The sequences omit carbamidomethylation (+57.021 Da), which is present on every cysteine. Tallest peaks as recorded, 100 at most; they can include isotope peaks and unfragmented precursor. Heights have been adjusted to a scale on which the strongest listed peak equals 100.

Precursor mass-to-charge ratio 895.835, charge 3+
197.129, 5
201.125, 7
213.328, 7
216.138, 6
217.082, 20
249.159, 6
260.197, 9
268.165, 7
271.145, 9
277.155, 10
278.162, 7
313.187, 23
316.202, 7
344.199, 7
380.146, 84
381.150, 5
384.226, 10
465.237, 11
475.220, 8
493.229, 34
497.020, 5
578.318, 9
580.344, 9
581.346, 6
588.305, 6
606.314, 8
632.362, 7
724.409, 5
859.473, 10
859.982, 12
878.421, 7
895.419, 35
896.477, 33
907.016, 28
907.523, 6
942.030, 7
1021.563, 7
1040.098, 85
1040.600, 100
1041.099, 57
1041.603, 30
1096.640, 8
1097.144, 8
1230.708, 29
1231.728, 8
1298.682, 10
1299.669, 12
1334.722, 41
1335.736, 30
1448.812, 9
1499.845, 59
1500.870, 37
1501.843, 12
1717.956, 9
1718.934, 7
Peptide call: SEYLLPVAPSKPTAPIFLQGLSDLK at M+1 90%
Mods: none; Molecular formula: C126H202N28O36; Matched intensity: 65%; Bonds covered: 9 of 24; Source protein: Myosin light chain kinase, smooth muscle (MYLK, Q15746); Residues: 609-633; Protein's organism: Homo sapiens; Measured neutral mass: 2684.483 Da (M+1 peak)
Matched peaks: 197.129 is internal PV, 201.125 is internal LS, 217.082 is b(2), 249.159 is internal YL-CO, 260.197 is y(2), 268.165 is internal PVA, 277.155 is internal YL, 313.187 is internal PSK, 380.146 is b(3), 381.150 is b(3) isotope, 384.226 is internal APSK, 465.237 is a(4), 475.220 is b(4)-H2O, 493.229 is b(4), 578.318 is a(5), 580.344 is internal PVAPSK, 581.346 is internal PVAPSK isotope, 588.305 is b(5)-H2O, 606.314 is b(5), 632.362 is y(6), 942.030 is y(18)(2+), 1040.098 is y(20)(2+), 1040.600 is y(20)(2+) isotope, 1041.099 is y(20)(2+) 2nd isotope, 1041.603 is y(20)(2+) 3rd isotope, 1096.640 is y(21)(2+), 1097.144 is y(21)(2+) isotope, 1230.708 is y(11), 1499.845 is y(14)

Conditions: Sample organism: Homo sapiens. Experimental condition: material: lung tissue; clinical group: adjacent non-malignant lung tissue; method: nanoLC-MS/MS, Q Exactive Plus, data-dependent, label-free. Proteins were proteolysed with trypsin. Fragmentation mode: HCD.